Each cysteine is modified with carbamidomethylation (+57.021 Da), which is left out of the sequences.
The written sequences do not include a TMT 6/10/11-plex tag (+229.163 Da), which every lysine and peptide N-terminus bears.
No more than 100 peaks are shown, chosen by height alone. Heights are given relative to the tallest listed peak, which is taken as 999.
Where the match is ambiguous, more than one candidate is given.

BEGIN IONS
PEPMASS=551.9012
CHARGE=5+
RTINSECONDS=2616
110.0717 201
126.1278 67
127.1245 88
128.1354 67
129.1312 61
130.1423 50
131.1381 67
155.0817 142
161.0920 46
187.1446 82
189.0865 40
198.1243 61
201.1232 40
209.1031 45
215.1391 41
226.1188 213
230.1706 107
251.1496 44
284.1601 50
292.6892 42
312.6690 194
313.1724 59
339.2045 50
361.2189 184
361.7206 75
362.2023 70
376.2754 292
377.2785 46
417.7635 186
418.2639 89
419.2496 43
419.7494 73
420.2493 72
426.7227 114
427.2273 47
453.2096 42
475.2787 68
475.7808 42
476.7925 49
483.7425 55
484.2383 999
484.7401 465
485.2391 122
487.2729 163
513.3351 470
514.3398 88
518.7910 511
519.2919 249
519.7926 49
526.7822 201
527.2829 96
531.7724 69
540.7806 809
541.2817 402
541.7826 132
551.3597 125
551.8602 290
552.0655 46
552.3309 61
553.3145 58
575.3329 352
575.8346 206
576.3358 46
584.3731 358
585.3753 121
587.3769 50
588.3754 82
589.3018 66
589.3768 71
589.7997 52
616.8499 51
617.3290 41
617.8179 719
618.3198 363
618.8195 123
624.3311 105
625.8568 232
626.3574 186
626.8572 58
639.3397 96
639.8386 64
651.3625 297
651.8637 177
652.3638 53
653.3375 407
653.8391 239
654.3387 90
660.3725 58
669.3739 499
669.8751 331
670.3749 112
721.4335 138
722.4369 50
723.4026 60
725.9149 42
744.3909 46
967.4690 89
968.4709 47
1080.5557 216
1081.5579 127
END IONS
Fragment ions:
376.2754 y1+ +K
513.3351 y2+ +H
584.3731 y3+ +A
292.6892 y3++
721.4335 y4+ +H
361.2189 y4++
417.7635 y5++ +L
475.2787 y6++ +D
518.7910 y7++ +S
575.3329 y8++ +L
625.8568 y9++ +T
669.3739 y10++ +S
725.9149 y11++ +L
487.2729 b3+ +AAD
624.3311 b4+ +H
312.6690 b4++
723.4026 b5+ +V
362.2023 b5++
426.7227 b6++ +E
967.4690 b7+ +D
484.2383 b7++
1080.5557 b8+ +L
540.7806 b8++
589.3018 b9++ +P
617.8179 b10++ +G
653.3375 b11++ +A
616.8499 y9-H2O++
660.3725 y10-H2O++
531.7724 b8-H2O++
744.3909 b13-H2O++
155.0817 int PG
161.0920 int ST-CO
187.1446 int TL-CO
189.0865 int ST
201.1232 int LS
209.1031 int HA
215.1391 int TL
226.1188 int PGA
251.1496 int LH
339.2045 int LPGA
453.2096 int SDLH
527.2829 int PGALST
110.0717 imm. H
230.1706 intact tag
126.1278 reporter ion
127.1245 reporter ion
128.1354 reporter ion
129.1312 reporter ion
130.1423 reporter ion
131.1381 reporter ion
313.1724 b4++ 13C
361.7206 y4++ 13C
377.2785 y1+ 13C
418.2639 y5++ 13C
427.2273 b6++ 13C
475.7808 y6++ 13C
484.7401 b7++ 13C
485.2391 b7++ 13C2
514.3398 y2+ 13C
519.2919 y7++ 13C
519.7926 y7++ 13C2
541.2817 b8++ 13C
541.7826 b8++ 13C2
575.8346 y8++ 13C
576.3358 y8++ 13C2
585.3753 y3+ 13C
589.7997 b9++ 13C
618.3198 b10++ 13C
618.8195 b10++ 13C2
626.3574 y9++ 13C
626.8572 y9++ 13C2
653.8391 b11++ 13C
654.3387 b11++ 13C2
669.8751 y10++ 13C
670.3749 y10++ 13C2
722.4369 y4+ 13C
968.4709 b7+ 13C
1081.5579 b8+ 13C
Peptide: AADHVEDLPGALSTLSDLHAHK
How sure: very strong
Runners-up: n/a
Modifications: only the fixed ones | Calculated monoisotopic mass: 2754.4706 Da | Matched intensity: 86% | Cleavages seen: 19 of 21

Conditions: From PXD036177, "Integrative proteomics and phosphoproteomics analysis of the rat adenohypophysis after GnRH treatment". Material from Rattus norvegicus was analysed. Sample conditions: material: adenohypophysis; multiplexed conditions: negative control and GnRH (gonadorelin) treated. The digestion used trypsin. Spectra were acquired by HCD fragmentation; the instrument was Q Exactive HF.